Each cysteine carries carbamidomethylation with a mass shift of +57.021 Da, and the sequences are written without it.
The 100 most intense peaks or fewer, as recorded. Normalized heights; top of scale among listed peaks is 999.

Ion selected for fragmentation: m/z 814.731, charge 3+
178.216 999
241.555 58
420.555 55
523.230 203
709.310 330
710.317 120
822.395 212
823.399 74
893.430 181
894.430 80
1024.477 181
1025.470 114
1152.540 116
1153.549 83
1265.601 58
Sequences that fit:
1. VSTEEELK(gg)FLQMALWSCTR	90%
Modifications: a diglycine remnant of ubiquitin on K8
Monoisotopic mass: 2441.1719 Da
Measured neutral mass: 2441.171 Da
Interpreted peaks:
mz,ion
523.230,y4
709.310,y5
710.317,y5 isotope
822.395,y6
823.399,y6 isotope
893.430,y7
894.430,y7 isotope
1024.477,y8
1152.540,y9
1153.549,y9 isotope
1265.601,y10

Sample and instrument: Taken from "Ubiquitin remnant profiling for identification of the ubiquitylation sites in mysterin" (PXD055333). The sample was taken from Homo sapiens. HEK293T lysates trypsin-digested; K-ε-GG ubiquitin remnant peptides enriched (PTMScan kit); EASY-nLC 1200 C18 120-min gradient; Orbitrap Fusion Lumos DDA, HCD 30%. The sample: strain: HEK293T; material: cells; genotype: mysterin ATPase mutant (K2426A/K2775A) overexpression; extract: K-ε-GG ubiquitin remnant peptide enrichment. The protease used was trypsin. Instrument = Orbitrap Fusion Lumos; fragmentation = HCD.